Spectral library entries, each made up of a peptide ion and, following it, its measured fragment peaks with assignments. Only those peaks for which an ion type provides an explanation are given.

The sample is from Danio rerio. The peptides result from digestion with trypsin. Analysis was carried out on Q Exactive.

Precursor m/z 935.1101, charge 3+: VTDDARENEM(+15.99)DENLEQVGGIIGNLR
201.123/19 <b2>; 228.133/13 <internal GGI>; 285.153/9 <internal QVG>; 341.217/7 <internal GGII>; 357.175/10 <internal ENL>
359.117/7 <internal DEN>; 459.267/26 <y4>; 572.351/26 <y5>; 685.437/8 <y6>; 742.453/23 <y7>
759.781/6 <b13-NH3²⁺>; 768.289/6 <b13²⁺>; 799.478/100 <y8>; 824.839/11 <b14²⁺>; 825.344/14 <b14²⁺ isotope>
898.545/41 <y9>; 901.401/13 <b8>; 1009.576/7 <y10-NH3>; 1026.613/28 <y10>; 1030.452/9 <b9>
1155.655/27 <y11>; 1177.458/7 <b10>; 1293.606/11 <y23-NH3²⁺>; 1535.610/8 <b13>
Confidence: secure, 99%

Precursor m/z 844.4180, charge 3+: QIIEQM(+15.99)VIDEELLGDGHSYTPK
214.154/55 <a2>; 224.139/11 <b2-H2O>; 225.123/10 <b2-NH3>; 226.155/14 <y2-H2O>; 242.150/36 <b2>
244.165/58 <y2>; 338.209/11 <b3-NH3>; 345.214/13 <y3>; 374.121/14 <internal DEE>; 487.204/18 <internal IDEE>
537.764/9 <y10²⁺>; 594.323/10 <b5-H2O>; 595.309/20 <y5>; 650.323/12 <y12-NH3²⁺>; 742.345/11 <b6-NH3>
759.375/20 <b6>; 789.390/33 <y7>; 837.398/9 <y15²⁺>; 904.425/12 <y8>; 943.430/10 <y9-H2O>
944.441/11 <y9-H2O isotope>; 953.523/14 <b8-H2O>; 954.507/9 <b8-NH3>; 961.437/100 <y9>; 1074.522/58 <y10>
1197.597/14 <b10-H2O>; 1316.659/12 <y12>; 1326.621/17 <b11-H2O>; 1445.675/14 <y13>; 1560.735/30 <y14>
1673.795/19 <y15>
Confidence: secure, 99%